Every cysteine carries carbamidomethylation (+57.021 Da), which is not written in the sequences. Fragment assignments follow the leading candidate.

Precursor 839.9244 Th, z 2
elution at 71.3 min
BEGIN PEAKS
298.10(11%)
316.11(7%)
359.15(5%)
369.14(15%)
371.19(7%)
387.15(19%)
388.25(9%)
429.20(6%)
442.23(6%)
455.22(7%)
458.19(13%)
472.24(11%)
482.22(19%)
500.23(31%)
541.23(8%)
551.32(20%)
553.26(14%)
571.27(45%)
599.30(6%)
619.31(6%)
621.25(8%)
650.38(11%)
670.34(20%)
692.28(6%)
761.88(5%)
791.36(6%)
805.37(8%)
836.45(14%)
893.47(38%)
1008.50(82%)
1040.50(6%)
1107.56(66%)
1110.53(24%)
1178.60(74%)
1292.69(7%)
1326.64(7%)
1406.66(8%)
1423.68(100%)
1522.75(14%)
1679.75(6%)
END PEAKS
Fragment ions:
- 298.10: b3-18
- 316.11: b3
- 359.15: a4
- 369.14: b4-18
- 371.19: internal ADAL
- 387.15: b4
- 388.25: y4
- 472.24: a5
- 482.22: b5-18
- 500.23: b5
- 551.32: y5
- 553.26: b6-18
- 571.27: b6
- 650.38: y6
- 670.34: b7
- 836.45: y8
- 893.47: y9
- 1008.50: y10
- 1107.56: y11
- 1178.60: y12
Candidates, best first:
* EADALAVDGGEVYIAGK isolated at M+1 (confidence 90%)
Chemical formula: C73H116N18O27
Calculated mass: 1676.8257 Da
Matched intensity: 67%

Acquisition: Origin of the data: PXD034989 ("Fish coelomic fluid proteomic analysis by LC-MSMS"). Digestion protease: trypsin. The peptides were measured on timsTOF Pro.